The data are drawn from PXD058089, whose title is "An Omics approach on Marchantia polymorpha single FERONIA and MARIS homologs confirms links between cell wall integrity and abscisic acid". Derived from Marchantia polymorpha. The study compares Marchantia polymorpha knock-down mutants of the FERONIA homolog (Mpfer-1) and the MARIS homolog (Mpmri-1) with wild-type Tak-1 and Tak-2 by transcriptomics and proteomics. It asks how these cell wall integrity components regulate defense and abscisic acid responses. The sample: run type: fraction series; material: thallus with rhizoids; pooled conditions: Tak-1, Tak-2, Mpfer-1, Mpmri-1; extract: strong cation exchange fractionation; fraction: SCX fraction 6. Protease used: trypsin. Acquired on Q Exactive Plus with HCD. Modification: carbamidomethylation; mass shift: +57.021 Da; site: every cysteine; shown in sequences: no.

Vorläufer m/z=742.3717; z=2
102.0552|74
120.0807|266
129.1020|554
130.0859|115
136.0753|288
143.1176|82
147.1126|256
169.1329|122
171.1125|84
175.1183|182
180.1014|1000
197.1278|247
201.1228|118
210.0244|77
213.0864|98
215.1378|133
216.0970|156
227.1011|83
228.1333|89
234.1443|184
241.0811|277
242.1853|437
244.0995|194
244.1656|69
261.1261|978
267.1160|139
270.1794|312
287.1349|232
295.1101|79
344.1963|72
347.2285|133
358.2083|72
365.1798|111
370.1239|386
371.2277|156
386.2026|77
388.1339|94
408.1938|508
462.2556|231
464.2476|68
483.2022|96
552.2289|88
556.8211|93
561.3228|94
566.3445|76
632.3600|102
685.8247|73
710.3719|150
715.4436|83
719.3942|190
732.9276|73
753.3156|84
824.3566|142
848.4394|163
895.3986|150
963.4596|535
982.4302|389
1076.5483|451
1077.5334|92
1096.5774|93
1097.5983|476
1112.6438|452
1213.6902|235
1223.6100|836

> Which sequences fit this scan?
IM(+15.99)FLDESAVDLSK - very high, 99%

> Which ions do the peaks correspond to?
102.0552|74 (immonium E)
120.0807|266 (immonium F)
129.1020|554 (y1-H2O+)
130.0859|115 (y1-NH3+)
136.0753|288 (n/a)
143.1176|82 (n/a)
147.1126|256 (y1+)
169.1329|122 (n/a)
171.1125|84 (n/a)
175.1183|182 (n/a)
180.1014|1000 (n/a)
197.1278|247 (b2-CH4SO+)
201.1228|118 (n/a)
210.0244|77 (n/a)
213.0864|98 (n/a)
215.1378|133 (n/a)
216.0970|156 (n/a)
227.1011|83 (n/a)
228.1333|89 (n/a)
234.1443|184 (y2+)
241.0811|277 (n/a)
242.1853|437 (n/a)
244.0995|194 (n/a)
244.1656|69 (n/a)
261.1261|978 (b2+)
267.1160|139 (n/a)
270.1794|312 (n/a)
287.1349|232 (n/a)
295.1101|79 (n/a)
344.1963|72 (b3-CH4SO+)
347.2285|133 (y3+)
358.2083|72 (n/a)
365.1798|111 (n/a)
370.1239|386 (n/a)
371.2277|156 (n/a)
386.2026|77 (n/a)
388.1339|94 (n/a)
408.1938|508 (b3+)
462.2556|231 (y4+)
464.2476|68 (n/a)
483.2022|96 (n/a)
552.2289|88 (n/a)
556.8211|93 (n/a)
561.3228|94 (y5+)
566.3445|76 (n/a)
632.3600|102 (y6+)
685.8247|73 (y12++)
710.3719|150 (parent-CH4SO++)
715.4436|83 (n/a)
719.3942|190 (y7+)
732.9276|73 (n/a)
753.3156|84 (n/a)
824.3566|142 (n/a)
848.4394|163 (y8+)
895.3986|150 (n/a)
963.4596|535 (y9+)
982.4302|389 (n/a)
1076.5483|451 (y10+)
1077.5334|92 (n/a)
1096.5774|93 (n/a)
1097.5983|476 (n/a)
1112.6438|452 (n/a)
1213.6902|235 (n/a)
1223.6100|836 (y11+)

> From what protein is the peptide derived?
Homoserine dehydrogenase (Mp_6g10010, A0AAF6BQF7), residues 52 to 64 (not unique: other genes encoding it, 1).

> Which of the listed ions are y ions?
y1, y2, y3, y4, y5, y6, y7, y8, y9, y10, y11 and y12.

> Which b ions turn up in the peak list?
b2 and b3.